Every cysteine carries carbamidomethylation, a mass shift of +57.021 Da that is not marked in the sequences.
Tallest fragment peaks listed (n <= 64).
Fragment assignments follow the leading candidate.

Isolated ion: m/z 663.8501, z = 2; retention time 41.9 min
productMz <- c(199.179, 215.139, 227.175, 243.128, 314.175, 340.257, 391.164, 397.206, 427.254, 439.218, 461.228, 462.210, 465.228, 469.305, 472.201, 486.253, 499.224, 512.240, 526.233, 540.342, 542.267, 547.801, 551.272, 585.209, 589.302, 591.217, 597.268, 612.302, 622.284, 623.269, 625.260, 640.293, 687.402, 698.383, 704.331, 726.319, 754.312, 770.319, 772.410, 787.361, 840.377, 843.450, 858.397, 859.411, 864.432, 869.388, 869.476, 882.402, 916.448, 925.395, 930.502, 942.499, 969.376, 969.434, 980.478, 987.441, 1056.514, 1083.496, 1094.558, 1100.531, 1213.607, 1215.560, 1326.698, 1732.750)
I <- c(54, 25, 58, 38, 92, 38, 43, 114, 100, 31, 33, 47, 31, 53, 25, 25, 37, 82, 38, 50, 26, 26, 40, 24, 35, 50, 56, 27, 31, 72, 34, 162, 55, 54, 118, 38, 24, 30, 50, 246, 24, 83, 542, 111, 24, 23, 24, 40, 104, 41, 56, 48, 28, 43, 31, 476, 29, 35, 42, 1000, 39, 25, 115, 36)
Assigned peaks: 397.206 [y3]; 512.240 [y4]; 640.293 [y5]; 787.361 [y6]; 858.397 [y7]; 987.441 [y8]; 1100.531 [y9]; 1213.607 [y10]; 227.175 [b2]; 340.257 [b3]; 469.305 [b4]; 540.342 [b5]; 687.402 [b6]; 930.502 [b8]; 622.284 [y5-H2O]; 623.269 [y5-NH3]; 840.377 [y7-H2O]; 969.434 [y8-H2O]; 1083.496 [y9-NH3]; 199.179 [a2]; 1326.698 [precursor]; 391.164 [int(FQD)]; 427.254 [int(ILEA)]
Top hit: LILEAFQDYKS
Probability: 99%
PTMs: none | Precursor mass error: -0.8 ppm | Intensity explained: 67% | Bonds covered: 8 of 10 | Precursor neutral mass: 1325.686 Da | Residues whose order the peaks leave open: Y9-S11

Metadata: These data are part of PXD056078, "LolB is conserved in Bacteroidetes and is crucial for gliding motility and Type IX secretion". Taxonomy: Flavobacterium johnsoniae. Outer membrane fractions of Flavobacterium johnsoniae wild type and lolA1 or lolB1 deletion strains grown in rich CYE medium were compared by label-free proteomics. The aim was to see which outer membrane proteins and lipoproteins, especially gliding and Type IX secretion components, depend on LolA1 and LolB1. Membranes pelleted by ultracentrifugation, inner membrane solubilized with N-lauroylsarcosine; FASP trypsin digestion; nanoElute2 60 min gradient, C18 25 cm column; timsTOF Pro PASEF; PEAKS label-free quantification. The enzyme used for digestion was trypsin. The spectra were recorded on timsTOF Pro.